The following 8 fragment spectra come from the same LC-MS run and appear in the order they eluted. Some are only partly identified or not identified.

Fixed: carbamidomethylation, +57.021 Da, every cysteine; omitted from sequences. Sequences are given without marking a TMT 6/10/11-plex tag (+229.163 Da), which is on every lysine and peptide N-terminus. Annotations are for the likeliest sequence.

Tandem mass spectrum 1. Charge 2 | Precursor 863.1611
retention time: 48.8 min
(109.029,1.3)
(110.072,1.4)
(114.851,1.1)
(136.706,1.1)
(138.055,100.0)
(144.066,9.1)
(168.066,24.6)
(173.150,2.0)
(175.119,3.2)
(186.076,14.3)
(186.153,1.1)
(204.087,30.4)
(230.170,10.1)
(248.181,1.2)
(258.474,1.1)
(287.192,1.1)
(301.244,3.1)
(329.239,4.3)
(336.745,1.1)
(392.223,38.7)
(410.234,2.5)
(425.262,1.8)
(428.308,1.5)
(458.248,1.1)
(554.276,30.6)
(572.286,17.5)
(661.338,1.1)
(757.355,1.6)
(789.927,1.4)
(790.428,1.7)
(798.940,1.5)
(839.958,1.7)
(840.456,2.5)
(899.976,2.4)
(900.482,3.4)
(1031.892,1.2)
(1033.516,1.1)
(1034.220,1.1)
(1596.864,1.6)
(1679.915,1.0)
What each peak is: none
Likeliest peptide: none found

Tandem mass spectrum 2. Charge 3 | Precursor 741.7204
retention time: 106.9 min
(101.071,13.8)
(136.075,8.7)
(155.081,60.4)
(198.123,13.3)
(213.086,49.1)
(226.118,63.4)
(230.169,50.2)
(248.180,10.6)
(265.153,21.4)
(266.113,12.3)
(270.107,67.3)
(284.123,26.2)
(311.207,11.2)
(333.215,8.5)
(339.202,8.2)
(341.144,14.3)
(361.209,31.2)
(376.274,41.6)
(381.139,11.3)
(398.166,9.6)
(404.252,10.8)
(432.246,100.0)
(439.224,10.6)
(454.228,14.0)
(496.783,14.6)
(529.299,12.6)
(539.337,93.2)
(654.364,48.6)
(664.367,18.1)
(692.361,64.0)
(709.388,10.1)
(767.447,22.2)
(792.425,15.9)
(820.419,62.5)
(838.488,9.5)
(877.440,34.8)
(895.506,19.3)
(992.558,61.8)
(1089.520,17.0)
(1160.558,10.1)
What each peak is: 376.274 [y1 +K] | 539.337 [y2 +Y] | 654.364 [y3 +D] | 767.447 [y4 +L] | 838.488 [y5 +A] | 895.506 [y6 +G] | 992.558 [y7 +P] | 496.783 [y7 2+] | 361.209 [b1 +M] | 432.246 [b2 +A] | 529.299 [b3 +P] | 692.361 [b4 +Y] | 820.419 [b5 +Q] | 877.440 [b6 +G] | 1089.520 [b8 +PD] | 1160.558 [b9 +A] | 333.215 [a1] | 404.252 [a2] | 664.367 [a4] | 792.425 [a5] | 155.081 [int. GP] | 213.086 [int. PD] | 226.118 [int. APG] | 270.107 [int. GPD] | 284.123 [int. PDA] | 339.202 [int. PGAL] | 341.144 [int. GPDA] | 398.166 [int. QGPD] | 454.228 [int. PGALD] | 101.071 [Q immonium] | 136.075 [Y immonium] | 230.169 [tag ion]
Likeliest peptide: MAPYQGPDAAPGALDYK - 99%

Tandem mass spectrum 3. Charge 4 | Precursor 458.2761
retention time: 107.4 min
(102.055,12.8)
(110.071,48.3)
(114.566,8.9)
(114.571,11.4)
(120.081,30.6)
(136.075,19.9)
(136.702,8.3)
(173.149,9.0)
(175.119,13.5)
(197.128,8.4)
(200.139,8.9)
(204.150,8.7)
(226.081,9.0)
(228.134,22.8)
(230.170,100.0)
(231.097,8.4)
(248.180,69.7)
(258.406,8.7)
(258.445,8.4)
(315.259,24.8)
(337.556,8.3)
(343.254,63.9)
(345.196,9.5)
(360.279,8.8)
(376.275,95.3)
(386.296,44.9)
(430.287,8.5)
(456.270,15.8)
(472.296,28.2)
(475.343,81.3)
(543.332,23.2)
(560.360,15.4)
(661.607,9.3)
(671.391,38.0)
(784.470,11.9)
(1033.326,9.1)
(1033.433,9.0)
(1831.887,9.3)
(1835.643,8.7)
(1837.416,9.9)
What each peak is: none
Likeliest peptide: none found

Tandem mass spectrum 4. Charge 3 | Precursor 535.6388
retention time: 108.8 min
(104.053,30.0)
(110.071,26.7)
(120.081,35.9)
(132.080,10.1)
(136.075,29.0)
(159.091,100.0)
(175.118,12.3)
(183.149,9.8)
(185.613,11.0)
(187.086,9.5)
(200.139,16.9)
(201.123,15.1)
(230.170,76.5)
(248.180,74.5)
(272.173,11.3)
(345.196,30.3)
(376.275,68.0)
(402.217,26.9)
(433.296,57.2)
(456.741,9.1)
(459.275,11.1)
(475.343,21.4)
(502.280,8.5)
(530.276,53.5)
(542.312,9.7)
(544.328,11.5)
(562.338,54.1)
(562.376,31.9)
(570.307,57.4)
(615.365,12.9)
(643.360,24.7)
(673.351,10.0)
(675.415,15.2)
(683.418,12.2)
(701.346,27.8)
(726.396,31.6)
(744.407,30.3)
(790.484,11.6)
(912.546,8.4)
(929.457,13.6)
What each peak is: 376.275 [y1 +K] | 433.296 [y2 +G] | 562.338 [y3 +E] | 675.415 [y4 +I] | 402.217 [b2 +GD] | 530.276 [b3 +Q] | 643.360 [b4 +I] | 744.407 [b5 +T] | 544.328 [y3-H2O] | 726.396 [b5-H2O] | 502.280 [a3] | 615.365 [a4] | 159.091 [W immonium] | 230.170 [tag ion]
Likeliest peptide: GDQITWIEGK - 99%

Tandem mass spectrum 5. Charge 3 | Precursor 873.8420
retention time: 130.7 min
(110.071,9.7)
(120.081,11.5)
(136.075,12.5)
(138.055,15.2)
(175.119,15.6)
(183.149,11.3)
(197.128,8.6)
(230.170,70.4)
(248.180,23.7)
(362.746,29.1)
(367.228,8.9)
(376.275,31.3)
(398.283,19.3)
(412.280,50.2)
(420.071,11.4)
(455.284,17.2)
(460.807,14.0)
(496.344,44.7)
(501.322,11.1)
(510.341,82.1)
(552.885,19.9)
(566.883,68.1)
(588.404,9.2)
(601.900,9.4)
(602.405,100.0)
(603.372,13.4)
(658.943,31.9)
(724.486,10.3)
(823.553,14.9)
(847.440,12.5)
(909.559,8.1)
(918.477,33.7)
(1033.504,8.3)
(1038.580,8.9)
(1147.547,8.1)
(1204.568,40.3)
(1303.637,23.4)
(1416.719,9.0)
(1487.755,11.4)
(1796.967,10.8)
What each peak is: 175.119 [y1 +R] | 847.440 [y7] | 918.477 [y8 +A] | 1033.504 [y9 +D] | 1147.547 [y10 +N] | 1204.568 [y11 +G] | 1303.637 [y12 +V] | 1416.719 [y13 +L] | 1487.755 [y14 +A] | 1796.967 [y17 +PVI] | 367.228 [b1 +H] | 724.486 [b2 +K] | 362.746 [b2 2+] | 823.553 [b3 +V] | 412.280 [b3 2+] | 460.807 [b4 2+ +P] | 510.341 [b5 2+ +V] | 566.883 [b6 2+ +I] | 602.405 [b7 2+ +A] | 658.943 [b8 2+ +L] | 197.128 [int. VP] | 110.071 [H immonium] | 230.170 [tag ion]
Likeliest peptide: HKVPVIALVGNDAGWTQISR - 99%

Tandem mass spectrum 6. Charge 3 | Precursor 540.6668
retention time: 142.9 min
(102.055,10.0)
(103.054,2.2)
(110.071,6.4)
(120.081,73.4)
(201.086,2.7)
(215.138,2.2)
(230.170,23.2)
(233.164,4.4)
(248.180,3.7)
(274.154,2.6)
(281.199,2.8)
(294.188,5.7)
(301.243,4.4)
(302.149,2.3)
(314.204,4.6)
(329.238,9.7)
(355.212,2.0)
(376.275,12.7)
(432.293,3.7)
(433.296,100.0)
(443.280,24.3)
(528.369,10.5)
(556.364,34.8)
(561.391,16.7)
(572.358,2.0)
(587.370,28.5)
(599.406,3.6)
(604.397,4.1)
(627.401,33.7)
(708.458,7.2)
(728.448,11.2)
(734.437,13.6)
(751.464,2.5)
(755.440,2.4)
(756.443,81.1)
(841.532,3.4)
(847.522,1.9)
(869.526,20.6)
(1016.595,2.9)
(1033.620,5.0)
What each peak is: none
Likeliest peptide: not identified

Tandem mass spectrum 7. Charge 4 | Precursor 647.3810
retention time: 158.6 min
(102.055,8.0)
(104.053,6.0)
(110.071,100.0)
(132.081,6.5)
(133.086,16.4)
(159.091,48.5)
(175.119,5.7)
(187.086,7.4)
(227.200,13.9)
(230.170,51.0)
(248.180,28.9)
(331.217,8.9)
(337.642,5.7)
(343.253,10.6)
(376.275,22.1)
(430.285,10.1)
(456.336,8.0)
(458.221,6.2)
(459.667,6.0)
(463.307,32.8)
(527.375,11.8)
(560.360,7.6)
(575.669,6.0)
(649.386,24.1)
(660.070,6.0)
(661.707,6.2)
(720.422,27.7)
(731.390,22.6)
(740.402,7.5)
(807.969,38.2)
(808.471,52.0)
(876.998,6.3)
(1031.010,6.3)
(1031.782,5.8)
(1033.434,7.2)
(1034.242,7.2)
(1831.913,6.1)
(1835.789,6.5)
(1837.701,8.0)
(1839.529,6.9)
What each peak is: none
Likeliest peptide: no peptide assigned

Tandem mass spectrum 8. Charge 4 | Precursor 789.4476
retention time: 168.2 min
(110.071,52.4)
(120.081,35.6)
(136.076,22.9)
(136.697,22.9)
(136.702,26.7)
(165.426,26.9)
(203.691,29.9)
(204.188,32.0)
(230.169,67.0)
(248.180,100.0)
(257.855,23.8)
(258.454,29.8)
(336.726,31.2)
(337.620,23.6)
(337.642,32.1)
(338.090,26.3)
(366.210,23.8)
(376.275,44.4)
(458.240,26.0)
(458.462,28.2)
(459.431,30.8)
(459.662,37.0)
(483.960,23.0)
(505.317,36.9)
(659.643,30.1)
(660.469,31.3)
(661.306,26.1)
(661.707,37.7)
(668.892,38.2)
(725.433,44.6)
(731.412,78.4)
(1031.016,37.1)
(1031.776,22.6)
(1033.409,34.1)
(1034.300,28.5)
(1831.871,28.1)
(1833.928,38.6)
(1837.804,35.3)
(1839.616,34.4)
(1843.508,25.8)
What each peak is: none
Likeliest peptide: unknown

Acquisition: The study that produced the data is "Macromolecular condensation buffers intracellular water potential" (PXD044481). The sample analysed here came from Mus musculus. Conditions of this sample: material: primary lung fibroblasts; tmt channels: control, hypoosmotic, hyperosmotic, low temperature, high temperature (duplicates) mixed in one run. The peptides result from digestion with trypsin. Spectra were recorded on Q Exactive using HCD fragmentation.